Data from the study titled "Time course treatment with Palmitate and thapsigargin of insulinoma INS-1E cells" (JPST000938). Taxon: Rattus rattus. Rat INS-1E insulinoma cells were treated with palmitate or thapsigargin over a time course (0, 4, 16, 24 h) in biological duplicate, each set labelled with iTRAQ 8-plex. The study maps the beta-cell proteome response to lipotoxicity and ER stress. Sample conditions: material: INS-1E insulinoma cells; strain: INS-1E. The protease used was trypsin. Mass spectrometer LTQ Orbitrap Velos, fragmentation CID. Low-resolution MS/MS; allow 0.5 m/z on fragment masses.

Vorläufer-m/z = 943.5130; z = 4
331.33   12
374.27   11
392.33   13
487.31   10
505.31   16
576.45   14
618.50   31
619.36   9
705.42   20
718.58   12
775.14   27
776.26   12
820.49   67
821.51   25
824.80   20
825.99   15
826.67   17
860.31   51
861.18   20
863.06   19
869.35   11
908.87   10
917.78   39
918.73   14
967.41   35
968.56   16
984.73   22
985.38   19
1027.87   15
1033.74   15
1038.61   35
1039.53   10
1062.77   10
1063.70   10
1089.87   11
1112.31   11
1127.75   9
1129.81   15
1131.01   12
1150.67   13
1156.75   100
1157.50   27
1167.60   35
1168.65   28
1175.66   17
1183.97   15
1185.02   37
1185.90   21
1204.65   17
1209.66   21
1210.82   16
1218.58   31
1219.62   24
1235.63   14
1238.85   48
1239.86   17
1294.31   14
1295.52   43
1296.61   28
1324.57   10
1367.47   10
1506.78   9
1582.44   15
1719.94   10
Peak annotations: [(331.33, "y2"), (392.33, "b1"), (487.31, "b2-18"), (505.31, "b2"), (576.45, "b3"), (618.50, "y10(2+)"), (705.42, "b4"), (718.58, "y12(2+)"), (775.14, "y13(2+)"), (820.49, "b5"), (821.51, "b5+i"), (824.80, "y14(2+)"), (860.31, "y15(2+)"), (917.78, "y16(2+)"), (967.41, "b6"), (968.56, "b6+i"), (984.73, "y23(3+)"), (1038.61, "b7"), (1039.53, "b7+i"), (1062.77, "b14(2+)"), (1089.87, "y26(3+)"), (1112.31, "b15(2+)"), (1167.60, "b8"), (1235.63, "y10"), (1238.85, "y19(2+)"), (1295.52, "b9"), (1296.61, "b9+i"), (1367.47, "y21(2+)")]
Match: (+304.21)-SLAEDFAEQPIK(+304.21)DAVITVPAFFNQAERR
Assignment confidence: very high, 99%
Not ruled out: none in contention
Formula: C156[13C]14H268N44[15N]2O50 | Precursor mass error: -0.6 ppm | Explained intensity: 50% | Bonds covered: 16 of 27 | Precursor neutral mass: 3770.023 Da | Residues the ladder does not order: P10-K12, T17-V18, P19-E26